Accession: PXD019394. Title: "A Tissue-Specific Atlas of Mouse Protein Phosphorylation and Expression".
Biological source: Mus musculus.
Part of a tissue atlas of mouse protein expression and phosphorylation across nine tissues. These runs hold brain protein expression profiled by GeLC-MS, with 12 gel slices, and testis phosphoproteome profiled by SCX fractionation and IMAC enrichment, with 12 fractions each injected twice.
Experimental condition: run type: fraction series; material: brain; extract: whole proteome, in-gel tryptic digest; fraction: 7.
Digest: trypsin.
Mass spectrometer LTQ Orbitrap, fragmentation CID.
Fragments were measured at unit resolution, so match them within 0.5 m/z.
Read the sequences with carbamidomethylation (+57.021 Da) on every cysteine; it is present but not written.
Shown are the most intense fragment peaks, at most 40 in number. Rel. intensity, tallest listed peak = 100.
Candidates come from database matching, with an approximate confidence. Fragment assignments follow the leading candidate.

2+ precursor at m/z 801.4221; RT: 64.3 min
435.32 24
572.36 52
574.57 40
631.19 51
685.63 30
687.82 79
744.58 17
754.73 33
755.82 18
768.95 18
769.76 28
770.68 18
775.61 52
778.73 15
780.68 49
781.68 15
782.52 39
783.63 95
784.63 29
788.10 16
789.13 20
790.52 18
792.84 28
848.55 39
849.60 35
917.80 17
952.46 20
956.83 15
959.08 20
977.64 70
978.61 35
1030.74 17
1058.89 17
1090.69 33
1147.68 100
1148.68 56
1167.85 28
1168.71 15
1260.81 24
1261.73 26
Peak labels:
| m/z | ion |
|---|---|
| 435.32 | y3 +CQK |
| 572.36 | y4 +H |
| 685.63 | y5 +L |
| 848.55 | y6 +Y |
| 977.64 | y7 +E |
| 1090.69 | y8 +L |
| 1147.68 | y9 +G |
| 574.57 | y9^2+ |
| 1260.81 | y10 +L |
| 631.19 | y10^2+ |
| 687.82 | y11^2+ +I |
| 754.73 | b7 |
| 1030.74 | b9 +YL |
| 1167.85 | b10 +H |
| 792.84 | p-18^2+ |
| 755.82 | b7 isotope |
| 978.61 | y7 isotope |
| 1148.68 | y9 isotope |
| 1168.71 | b10 isotope |
What it could be:
* DIILGLEYLHCQK | 99%
Molecular formula: C72H116N18O21S
Theoretical neutral mass: 1600.8283 Da
Precursor mass error: +0.8 ppm
Matched intensity: 57%
Cleavages seen: 9 of 12
Source protein: Calcium/calmodulin-dependent protein kinase kinase 1 (Camkk1, Q8VBY2)
Location: 258-270
Taxon: Mus musculus
Stretches of unproven order: D1-I2, C11-K13